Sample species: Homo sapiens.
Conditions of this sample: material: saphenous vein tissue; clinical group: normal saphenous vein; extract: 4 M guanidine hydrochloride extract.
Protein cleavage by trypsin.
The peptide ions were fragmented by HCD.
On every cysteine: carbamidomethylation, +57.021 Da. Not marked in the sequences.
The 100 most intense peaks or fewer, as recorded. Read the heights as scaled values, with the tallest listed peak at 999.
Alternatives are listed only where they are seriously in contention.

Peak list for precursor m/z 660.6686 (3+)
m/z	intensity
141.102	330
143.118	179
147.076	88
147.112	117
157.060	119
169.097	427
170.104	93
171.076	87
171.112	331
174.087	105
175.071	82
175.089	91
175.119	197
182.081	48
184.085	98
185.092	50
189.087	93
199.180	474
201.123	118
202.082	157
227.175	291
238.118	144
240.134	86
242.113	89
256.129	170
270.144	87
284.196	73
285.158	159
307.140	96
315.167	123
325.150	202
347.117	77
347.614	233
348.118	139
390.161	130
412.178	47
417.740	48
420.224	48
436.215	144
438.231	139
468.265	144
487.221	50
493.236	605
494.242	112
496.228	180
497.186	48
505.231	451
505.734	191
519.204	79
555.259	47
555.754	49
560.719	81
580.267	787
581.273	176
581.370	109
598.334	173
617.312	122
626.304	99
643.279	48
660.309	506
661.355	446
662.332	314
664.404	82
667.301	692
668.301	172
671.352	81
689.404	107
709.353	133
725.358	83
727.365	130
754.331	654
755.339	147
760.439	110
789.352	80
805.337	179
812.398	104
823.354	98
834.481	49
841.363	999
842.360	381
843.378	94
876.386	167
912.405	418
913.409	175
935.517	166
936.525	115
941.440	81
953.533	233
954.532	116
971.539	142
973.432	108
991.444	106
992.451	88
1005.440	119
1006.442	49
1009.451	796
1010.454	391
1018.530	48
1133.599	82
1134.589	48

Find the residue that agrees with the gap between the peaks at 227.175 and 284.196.
The spacing comes out at 57.021. That corresponds to glycine (G), residue mass 57.021.

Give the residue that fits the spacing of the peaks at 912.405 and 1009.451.
Peak-to-peak difference 97.046; matches proline (P), residue mass 97.053.

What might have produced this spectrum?
LLGPSLTSTTPASSSSGSSSR (99%)

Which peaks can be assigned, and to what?
- 141.102: internal PA-CO
- 143.118: internal LG-CO
- 147.076: internal SS-CO
- 157.060: internal SS-H2O
- 169.097: internal PA
- 171.076: internal TS-H2O
- 171.112: internal LG
- 175.071: internal SS
- 175.119: y1
- 185.092: internal PS
- 189.087: internal TS
- 199.180: a2
- 201.123: internal SL
- 227.175: b2
- 238.118: y5-H2O(2+)
- 242.113: internal GPS
- 256.129: internal PAS
- 270.144: internal TPA
- 284.196: b3
- 325.150: y7-H2O(2+)
- 412.178: y9-H2O(2+)
- 436.215: y4
- 493.236: y5
- 494.242: y5 13C
- 496.228: y11-H2O(2+)
- 505.231: y11(2+)
- 505.734: y11(2+) 13C
- 555.754: y12(2+)
- 580.267: y6
- 581.273: y6 13C
- 581.370: b6
- 664.404: b7-H2O
- 667.301: y7
- 668.301: y7 13C
- 754.331: y8
- 755.339: y8 13C
- 823.354: y9-H2O
- 841.363: y9
- 842.360: y9 13C
- 912.405: y10
- 913.409: y10 13C
- 953.533: b10-H2O
- 954.532: b10-H2O 13C
- 971.539: b10
- 991.444: y11-H2O
- 992.451: y11-H2O 13C
- 1009.451: y11
- 1010.454: y11 13C

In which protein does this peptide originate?
Smoothelin (SMTN, P53814), residues 364 to 384.